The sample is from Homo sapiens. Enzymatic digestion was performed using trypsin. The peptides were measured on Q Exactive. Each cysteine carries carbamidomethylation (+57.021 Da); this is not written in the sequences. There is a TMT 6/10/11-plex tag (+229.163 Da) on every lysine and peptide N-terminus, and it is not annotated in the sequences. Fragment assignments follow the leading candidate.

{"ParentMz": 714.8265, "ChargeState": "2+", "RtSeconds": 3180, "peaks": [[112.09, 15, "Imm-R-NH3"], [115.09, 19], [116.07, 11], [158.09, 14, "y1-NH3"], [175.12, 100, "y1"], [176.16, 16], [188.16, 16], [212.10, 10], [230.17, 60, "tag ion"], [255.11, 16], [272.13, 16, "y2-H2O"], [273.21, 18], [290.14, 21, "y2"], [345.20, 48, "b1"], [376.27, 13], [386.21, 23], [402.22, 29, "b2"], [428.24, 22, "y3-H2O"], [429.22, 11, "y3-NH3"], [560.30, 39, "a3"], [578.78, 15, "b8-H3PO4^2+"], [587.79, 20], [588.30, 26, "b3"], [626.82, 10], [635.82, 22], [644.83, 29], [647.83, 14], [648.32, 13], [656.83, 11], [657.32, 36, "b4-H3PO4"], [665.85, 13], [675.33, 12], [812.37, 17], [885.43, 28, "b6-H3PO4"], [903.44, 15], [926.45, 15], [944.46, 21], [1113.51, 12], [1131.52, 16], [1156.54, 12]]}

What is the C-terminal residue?
The residue is arginine (R).

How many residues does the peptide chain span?
Number of residues: 9.

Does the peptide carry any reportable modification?
Yes, the peptide carries phosphorylation on S4.

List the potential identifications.
#1 DGWS[Phospho]LDRDR: 99%

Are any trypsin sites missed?
Missed after R7; count 1.

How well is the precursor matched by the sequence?
theoretical_mz=714.8272; error=-0.9 ppm.

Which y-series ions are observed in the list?
y1 and y2.

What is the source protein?
RNA-binding protein 15 (RBM15, Q96T37), residues 619 to 627.